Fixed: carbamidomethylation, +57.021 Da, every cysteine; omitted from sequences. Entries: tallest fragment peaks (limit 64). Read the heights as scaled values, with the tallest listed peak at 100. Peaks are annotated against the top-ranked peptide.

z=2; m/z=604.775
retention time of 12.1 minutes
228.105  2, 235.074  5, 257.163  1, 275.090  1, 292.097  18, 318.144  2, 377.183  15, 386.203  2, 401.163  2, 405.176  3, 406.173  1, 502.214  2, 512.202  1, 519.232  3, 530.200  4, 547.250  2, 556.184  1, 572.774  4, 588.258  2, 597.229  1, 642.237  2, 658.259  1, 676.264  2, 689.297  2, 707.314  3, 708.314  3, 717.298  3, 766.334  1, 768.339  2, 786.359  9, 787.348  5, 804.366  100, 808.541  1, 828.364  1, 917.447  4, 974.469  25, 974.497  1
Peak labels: [(235.07, "b2"), (292.10, "b3"), (318.14, "int(M[Oxidation]GL)"), (377.18, "a4"), (386.20, "y3-H2O"), (401.16, "int(PTSD)"), (405.18, "b4"), (502.21, "y4-NH3"), (519.23, "y4"), (572.77, "precursor-CH4SO²⁺"), (588.26, "y5-H2O"), (658.26, "int(PTSDEQ)"), (689.30, "y6-H2O"), (707.31, "y6"), (786.36, "y7-H2O"), (804.37, "y7"), (917.45, "y8"), (974.47, "y9")]
Peptide candidates:
- SM[Oxidation]GLPTSDEQK (almost certain)
Cleavages seen: 5 of 10
Protein match: Nuclear migration protein nudC (NUDC, Q17QG2)

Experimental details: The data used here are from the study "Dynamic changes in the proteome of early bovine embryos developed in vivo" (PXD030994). Origin (species): Bos taurus. The study follows proteome changes across preimplantation development of bovine embryos produced in vivo in superovulated, inseminated donor cows. Pools of embryos at successive stages (8-12 cell, morula, compact morula, blastocyst in these runs) were compared by label-free spectral counting, with pairwise comparisons between consecutive stages. Experimental condition: strain: Holstein (donor dams); material: pooled embryos; setting: developed in vivo; time: blastocyst. The peptides result from digestion with trypsin. Which instrument? timsTOF Pro.